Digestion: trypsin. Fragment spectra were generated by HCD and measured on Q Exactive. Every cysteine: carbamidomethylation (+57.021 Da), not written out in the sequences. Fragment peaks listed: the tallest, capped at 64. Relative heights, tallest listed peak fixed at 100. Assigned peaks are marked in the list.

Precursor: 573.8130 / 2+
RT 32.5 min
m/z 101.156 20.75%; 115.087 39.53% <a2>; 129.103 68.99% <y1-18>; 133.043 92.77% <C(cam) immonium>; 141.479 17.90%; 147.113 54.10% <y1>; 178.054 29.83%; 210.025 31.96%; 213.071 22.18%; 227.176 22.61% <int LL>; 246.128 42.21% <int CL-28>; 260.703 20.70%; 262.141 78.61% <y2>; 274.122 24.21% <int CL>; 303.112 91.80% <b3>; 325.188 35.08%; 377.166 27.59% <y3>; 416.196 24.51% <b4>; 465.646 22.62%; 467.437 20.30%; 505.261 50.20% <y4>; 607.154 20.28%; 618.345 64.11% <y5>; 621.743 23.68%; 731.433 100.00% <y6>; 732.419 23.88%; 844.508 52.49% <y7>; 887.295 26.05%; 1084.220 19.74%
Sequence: AACLLIKDDK
ID confidence: near certain, 99%
Molecular formula: C49H87N13O16S | Calculated mass: 1145.6114 Da | Mass error: +0.0 ppm | Share of listed intensity explained: 71%